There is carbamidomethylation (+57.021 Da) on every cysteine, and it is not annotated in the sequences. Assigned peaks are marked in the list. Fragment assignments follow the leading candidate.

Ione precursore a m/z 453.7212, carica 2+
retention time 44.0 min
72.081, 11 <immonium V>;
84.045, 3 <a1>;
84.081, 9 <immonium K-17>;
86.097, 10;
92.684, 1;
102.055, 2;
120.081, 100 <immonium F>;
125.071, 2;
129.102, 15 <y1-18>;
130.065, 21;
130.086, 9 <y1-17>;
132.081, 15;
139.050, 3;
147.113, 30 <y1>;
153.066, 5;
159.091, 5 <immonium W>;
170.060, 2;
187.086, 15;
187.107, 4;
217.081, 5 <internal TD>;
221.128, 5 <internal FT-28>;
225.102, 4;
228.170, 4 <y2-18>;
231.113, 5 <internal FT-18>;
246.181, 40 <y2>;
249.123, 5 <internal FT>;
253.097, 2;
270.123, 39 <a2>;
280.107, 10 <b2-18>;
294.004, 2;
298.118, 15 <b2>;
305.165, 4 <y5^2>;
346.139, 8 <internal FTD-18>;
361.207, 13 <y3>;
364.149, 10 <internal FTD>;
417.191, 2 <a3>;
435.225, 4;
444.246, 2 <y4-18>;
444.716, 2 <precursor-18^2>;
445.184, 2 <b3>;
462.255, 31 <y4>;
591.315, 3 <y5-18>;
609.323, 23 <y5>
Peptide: [Gln->pyro-Glu]-QWFTDVK
Est. probability: 0.99
Modified residues: cyclisation to pyroglutamate on the N-terminus; Backbone bonds with an ion: 5 of 6; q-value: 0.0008; Observed mass: 905.428 Da; Order taken from the database: Q1-W2

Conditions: The sample: method: data-dependent acquisition. The enzyme used for digestion was trypsin. Method used for fragmentation: HCD.